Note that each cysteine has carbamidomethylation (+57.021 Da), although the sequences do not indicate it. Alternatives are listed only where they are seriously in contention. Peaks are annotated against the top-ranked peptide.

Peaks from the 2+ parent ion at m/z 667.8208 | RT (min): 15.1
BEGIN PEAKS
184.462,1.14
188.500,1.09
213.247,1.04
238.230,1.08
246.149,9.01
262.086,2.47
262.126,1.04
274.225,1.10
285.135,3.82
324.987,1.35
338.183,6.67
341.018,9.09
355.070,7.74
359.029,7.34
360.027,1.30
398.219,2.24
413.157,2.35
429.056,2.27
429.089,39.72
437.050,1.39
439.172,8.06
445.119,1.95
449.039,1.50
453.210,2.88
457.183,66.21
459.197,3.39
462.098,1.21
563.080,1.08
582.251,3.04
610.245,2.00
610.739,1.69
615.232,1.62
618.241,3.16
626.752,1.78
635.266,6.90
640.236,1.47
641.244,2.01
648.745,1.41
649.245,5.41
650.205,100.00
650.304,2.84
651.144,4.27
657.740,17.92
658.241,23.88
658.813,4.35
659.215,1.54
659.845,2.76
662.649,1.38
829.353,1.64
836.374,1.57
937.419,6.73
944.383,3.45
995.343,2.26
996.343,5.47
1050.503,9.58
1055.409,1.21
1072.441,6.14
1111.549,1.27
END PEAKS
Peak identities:
ion	m/z
y7	836.37
y8	937.42
y9	1050.50
b2	285.14
b3	398.22
precursor-18^2	658.81
Top hit: FHLTTNETESR 90%
Mods: none
Error: +0.6 ppm
Intensity explained: 7%
Backbone bonds with an ion: 3 of 10
Measured neutral mass: 1333.627 Da
Stretches of unproven order: F1-H2, T5-R11

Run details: The sample is from Staphylococcus aureus. Sample details: strain: USA300 JE2; material: cells; medium: tryptic soy agar with 100 mM MgCl2; time: 24 h growth; extract: streptavidin enrichment of probe-labelled proteins. Digestion protease: trypsin. Fragmentation was carried out by CID, with LTQ Orbitrap as the instrument.